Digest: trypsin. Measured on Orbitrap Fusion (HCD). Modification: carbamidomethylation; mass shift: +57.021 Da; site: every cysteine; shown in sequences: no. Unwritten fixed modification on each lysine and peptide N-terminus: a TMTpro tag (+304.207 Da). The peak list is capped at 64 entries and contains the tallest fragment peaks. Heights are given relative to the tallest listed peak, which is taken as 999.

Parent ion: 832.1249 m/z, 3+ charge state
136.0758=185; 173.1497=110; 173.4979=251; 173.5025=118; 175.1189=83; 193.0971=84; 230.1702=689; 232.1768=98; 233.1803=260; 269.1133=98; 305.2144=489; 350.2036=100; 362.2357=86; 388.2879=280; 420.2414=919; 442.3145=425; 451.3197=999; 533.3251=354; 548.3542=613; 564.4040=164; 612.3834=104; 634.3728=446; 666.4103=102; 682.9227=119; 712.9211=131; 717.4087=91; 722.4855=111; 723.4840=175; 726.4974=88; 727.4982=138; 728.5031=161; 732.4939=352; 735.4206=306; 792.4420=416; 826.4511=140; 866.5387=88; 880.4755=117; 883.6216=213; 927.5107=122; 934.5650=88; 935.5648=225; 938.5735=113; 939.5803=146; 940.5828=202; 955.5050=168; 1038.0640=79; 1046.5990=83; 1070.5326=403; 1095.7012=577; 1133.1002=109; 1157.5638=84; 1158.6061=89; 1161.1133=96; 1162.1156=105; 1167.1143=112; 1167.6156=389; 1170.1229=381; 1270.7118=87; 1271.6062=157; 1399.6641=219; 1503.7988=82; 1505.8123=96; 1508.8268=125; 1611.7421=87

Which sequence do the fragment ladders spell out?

The precursor m/z of 832.1249 at charge 3+ translates to a neutral mass of 2493.353 Da.

From a start of water plus a proton (19.018), the y ions read from the C-terminal end:
y1 451.3197: +432.3019 = K(+304.21)
y2 883.6216: +432.3019 = K(+304.21)
y4 1095.7012: +212.0796 = possibly D + P (order not shown)
From the last y ion to the intact peptide (MH+): 1398.66 = a gap, left open

b series read N-terminus first; origin at a proton (1.007):
b1 420.2414: +419.2341 = D with the terminal +304.21
b2 533.3251: +113.0837 = L/I
b3 634.3728: +101.0477 = T
b4 735.4206: +101.0478 = T
b5 792.4420: +57.0214 = G
b6 955.5050: +163.0630 = Y
b7 1070.5326: +115.0276 = D
b8 1157.5638: +87.0312 = S
b9 1271.6062: +114.0424 = N
b10 1399.6641: +128.0579 = Q
b12 1611.7421: +212.0780 = possibly D + P (order not shown)
Last b ion to whole peptide (MH+, less water): 864.61 = a mass that would fit K(+304.21) + K(+304.21)

From these steps alone: DLTTGYDSNQ<212.0780>KK. Each L may be isoleucine.

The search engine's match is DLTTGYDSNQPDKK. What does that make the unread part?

PD accounts for the 212.0780 gap (calc. 212.080).
The peptide's calculated mass is 2493.353 Da.

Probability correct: 0.99
Matched peaks: Y immonium = 136.0758 | cleaved tag = 305.2144 | b1 = 420.2414 | y2^2+ = 442.3145 | y1 = 451.3197 | b2 = 533.3251 | y4^2+ = 548.3542 | y5^2+ = 612.3834 | b3 = 634.3728 | y7^2+ = 712.9211 | b4-18 = 717.4087 | b4 = 735.4206 | b5 = 792.4420 | prec-17^3+ = 826.4511 | y10^2+ = 880.4755 | y2 = 883.6216 | a6 = 927.5107 | b6 = 955.5050 | y13^2+ = 1038.0640 | b7 = 1070.5326 | y4 = 1095.7012 | b8 = 1157.5638 | b9 = 1271.6062 | b10 = 1399.6641 | b12 = 1611.7421